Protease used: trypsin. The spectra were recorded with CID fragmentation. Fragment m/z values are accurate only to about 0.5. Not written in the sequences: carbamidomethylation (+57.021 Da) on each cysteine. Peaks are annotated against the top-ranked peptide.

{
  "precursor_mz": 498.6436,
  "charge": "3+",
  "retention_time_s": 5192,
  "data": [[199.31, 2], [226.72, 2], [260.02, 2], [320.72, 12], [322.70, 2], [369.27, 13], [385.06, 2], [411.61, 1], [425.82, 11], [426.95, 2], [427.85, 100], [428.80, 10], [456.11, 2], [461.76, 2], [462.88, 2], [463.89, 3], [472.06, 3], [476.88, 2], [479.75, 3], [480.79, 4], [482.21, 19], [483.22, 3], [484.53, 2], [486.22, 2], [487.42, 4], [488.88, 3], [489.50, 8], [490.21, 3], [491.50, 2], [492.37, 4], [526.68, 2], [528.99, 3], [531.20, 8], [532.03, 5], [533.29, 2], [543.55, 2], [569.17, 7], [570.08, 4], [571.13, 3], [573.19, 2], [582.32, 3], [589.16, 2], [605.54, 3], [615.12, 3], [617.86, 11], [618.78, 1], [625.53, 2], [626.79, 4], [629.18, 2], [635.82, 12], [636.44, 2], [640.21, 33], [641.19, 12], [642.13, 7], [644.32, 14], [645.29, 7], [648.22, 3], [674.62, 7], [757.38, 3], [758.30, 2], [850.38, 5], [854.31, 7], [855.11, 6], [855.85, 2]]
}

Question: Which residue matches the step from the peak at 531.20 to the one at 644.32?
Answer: Gap: 113.12 | Match: leucine or isoleucine (L/I) | Residue mass: 113.08

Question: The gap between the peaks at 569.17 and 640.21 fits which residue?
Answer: Difference 71.04, in line with alanine (A) (residue mass 71.04).

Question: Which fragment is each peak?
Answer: [(531.20, "y5"), (644.32, "y6 +I"), (757.38, "y7 +L"), (427.85, "y8++ +P"), (569.17, "b5"), (640.21, "b6 +A"), (320.72, "b6++"), (369.27, "b7++ +P"), (850.38, "b8 +L"), (425.82, "b8++"), (482.21, "b9++ +I"), (582.32, "b11++ +SI"), (617.86, "b12++ +A"), (641.19, "b6 13C"), (645.29, "y6 13C"), (758.30, "y7 13C")]

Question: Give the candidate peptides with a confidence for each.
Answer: {"PQVMLAPLISIALK": "99%"}